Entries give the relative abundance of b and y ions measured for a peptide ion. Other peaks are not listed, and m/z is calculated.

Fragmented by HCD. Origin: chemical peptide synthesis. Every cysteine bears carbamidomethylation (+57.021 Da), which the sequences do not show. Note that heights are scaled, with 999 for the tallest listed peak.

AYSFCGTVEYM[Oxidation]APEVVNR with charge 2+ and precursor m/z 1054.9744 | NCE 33
<pre>
[175.119,444] = y1;
[235.108,403] = b2;
[289.162,226] = y2;
[322.140,295] = b3;
[388.230,192] = y3;
[487.299,175] = y4;
[713.394,999] = y6;
[784.431,719] = y7;
[931.467,312] = y8;
[1015.419,190] = b9;
[1094.530,512] = y9;
[1223.573,693] = y10;
[1322.641,208] = y11;
[1423.689,145] = y12;
[1480.710,388] = y13
</pre>

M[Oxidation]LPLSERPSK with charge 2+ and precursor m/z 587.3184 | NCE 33
<pre>
[147.113,33] = y1;
[234.145,4] = y2;
[261.127,101] = b2;
[331.198,16] = y3;
[358.180,26] = b3;
[408.732,8] = y7++;
[457.259,378] = y8++;
[487.299,27] = y4;
[513.801,12] = y9++;
[616.341,32] = y5;
[687.338,7] = b6;
[703.373,204] = y6;
[816.457,121] = y7;
[843.439,12] = b7;
[913.510,999] = y8;
[1026.594,27] = y9
</pre>

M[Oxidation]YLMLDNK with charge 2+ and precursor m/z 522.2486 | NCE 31
<pre>
[147.113,633] = y1;
[261.156,999] = y2;
[311.106,436] = b2;
[376.183,472] = y3;
[424.190,440] = b3;
[489.267,493] = y4;
[555.231,61] = b4;
[620.307,649] = y5;
[733.391,734] = y6;
[783.342,144] = b6;
[896.455,272] = y7
</pre>

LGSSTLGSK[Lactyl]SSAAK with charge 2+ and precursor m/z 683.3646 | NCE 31
<pre>
[147.113,110] = y1;
[171.113,307] = b2;
[218.150,75] = y2;
[258.145,162] = b3;
[289.187,46] = y3;
[345.177,11] = b4;
[376.219,97] = y4;
[404.214,22] = y8++;
[446.225,74] = b5;
[452.243,5] = b9++;
[460.756,37] = y9++;
[463.251,133] = y5;
[511.280,17] = y10++;
[539.275,1] = b11++;
[554.796,10] = y11++;
[559.309,34] = b6;
[598.312,27] = y12++;
[610.312,2] = b13++;
[616.330,3] = b7;
[663.367,107] = y6;
[703.362,14] = b8;
[750.399,201] = y7;
[807.421,999] = y8;
[920.505,372] = y9;
[1021.552,176] = y10;
[1108.584,127] = y11;
[1195.616,68] = y12;
[1252.638,65] = y13
</pre>

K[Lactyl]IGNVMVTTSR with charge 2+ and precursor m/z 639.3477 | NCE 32
<pre>
[175.119,565] = y1;
[262.151,49] = y2;
[314.207,213] = b2;
[347.681,8] = y6++;
[371.229,83] = b3;
[454.237,6] = y8++;
[464.246,198] = y4;
[485.272,77] = b4;
[539.290,3] = y10++;
[563.315,235] = y5;
[584.340,90] = b5;
[694.355,267] = y6;
[715.381,15] = b6;
[793.424,131] = y7;
[907.467,72] = y8;
[915.497,75] = b8;
[964.488,999] = y9;
[1077.572,217] = y10
</pre>

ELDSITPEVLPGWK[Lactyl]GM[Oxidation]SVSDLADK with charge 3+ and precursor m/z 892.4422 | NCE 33
<pre>
[147.113,999] = y1;
[243.134,508] = b2;
[333.177,290] = y3;
[358.161,204] = b3;
[648.320,324] = y6;
[659.325,278] = b6;
[789.877,849] = y14++;
[846.419,237] = y15++;
[1038.477,534] = y10;
[1238.593,320] = y11;
[1273.638,831] = y23++;
[1578.747,425] = y14
</pre>

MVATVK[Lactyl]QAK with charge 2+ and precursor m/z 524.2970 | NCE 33
<pre>
[147.113,164] = y1;
[218.150,94] = y2;
[231.116,347] = b2;
[302.153,51] = b3;
[346.208,140] = y3;
[415.726,24] = b7++;
[451.244,46] = b8++;
[546.325,304] = y4;
[645.393,154] = y5;
[746.441,328] = y6;
[817.478,999] = y7;
[916.546,142] = y8
</pre>

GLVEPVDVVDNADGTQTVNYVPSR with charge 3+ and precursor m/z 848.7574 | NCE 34
<pre>
[171.113,229] = b2;
[175.119,139] = y1;
[262.151,24] = y2;
[270.181,279] = b3;
[359.204,999] = y3;
[399.224,87] = b4;
[458.272,284] = y4;
[468.251,10] = y8++;
[496.277,13] = b5;
[595.345,29] = b6;
[621.336,195] = y5;
[710.372,29] = b7;
[735.378,526] = y6;
[809.440,65] = b8;
[834.447,265] = y7;
[908.509,21] = b9;
[935.495,284] = y8;
[1023.536,13] = b10;
[1063.553,134] = y9;
[1164.601,22] = y10;
[1208.616,12] = b12;
[1221.622,94] = y11;
[1336.649,62] = y12;
[1407.686,22] = y13;
[1521.729,18] = y14;
[1636.756,14] = y15;
[1735.825,18] = y16
</pre>

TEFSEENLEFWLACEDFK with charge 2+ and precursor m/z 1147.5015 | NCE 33
<pre>
[147.113,134] = y1;
[231.098,715] = b2;
[294.181,423] = y2;
[378.166,136] = b3;
[409.208,268] = y3;
[465.198,104] = b4;
[538.251,161] = y4;
[698.281,758] = y5;
[723.283,68] = b6;
[769.319,999] = y6;
[882.403,612] = y7;
[950.410,138] = b8;
[1068.482,507] = y8;
[1215.550,412] = y9;
[1344.593,374] = y10;
[1457.677,140] = y11;
[1571.720,88] = y12
</pre>